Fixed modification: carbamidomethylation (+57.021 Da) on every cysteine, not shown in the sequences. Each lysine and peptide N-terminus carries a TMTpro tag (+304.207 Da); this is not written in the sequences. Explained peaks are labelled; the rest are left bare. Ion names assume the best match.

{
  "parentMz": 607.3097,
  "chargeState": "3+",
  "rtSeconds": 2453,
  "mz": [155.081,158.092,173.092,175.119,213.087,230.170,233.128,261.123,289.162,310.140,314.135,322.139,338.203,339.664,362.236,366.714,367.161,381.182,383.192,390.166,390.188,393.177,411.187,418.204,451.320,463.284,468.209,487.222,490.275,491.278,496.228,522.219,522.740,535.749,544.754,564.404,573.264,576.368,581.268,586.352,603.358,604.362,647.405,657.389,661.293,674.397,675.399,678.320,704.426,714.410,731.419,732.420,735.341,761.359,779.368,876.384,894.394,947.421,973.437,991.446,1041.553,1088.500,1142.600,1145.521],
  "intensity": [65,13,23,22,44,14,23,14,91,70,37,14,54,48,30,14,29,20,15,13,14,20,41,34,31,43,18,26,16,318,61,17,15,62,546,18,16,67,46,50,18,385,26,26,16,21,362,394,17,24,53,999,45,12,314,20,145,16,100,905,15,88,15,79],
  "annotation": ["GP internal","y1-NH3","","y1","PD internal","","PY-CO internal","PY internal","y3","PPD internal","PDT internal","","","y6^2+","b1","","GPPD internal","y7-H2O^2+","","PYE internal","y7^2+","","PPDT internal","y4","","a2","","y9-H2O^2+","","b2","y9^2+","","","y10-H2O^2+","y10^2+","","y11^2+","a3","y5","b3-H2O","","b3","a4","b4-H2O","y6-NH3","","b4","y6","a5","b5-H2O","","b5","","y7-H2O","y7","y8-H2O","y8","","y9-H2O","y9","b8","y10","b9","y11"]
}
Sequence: GEIAGPPDTPYEGGR
Confidence in the match: 99%
Modifications: only the fixed ones | Chemical formula: C73[13C]7H123N19[15N]2O27 | Theoretical neutral mass: 1818.9073 Da | Precursor mass error: -0.0 ppm | Backbone bonds with an ion: 13 of 14

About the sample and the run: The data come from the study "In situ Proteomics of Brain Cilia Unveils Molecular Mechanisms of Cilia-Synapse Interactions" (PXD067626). Origin (species): Mus musculus. Conditions of this sample: extract: streptavidin-enriched biotinylated proteins; fraction: fraction 2. Digestion enzyme: trypsin. Fragmentation: HCD.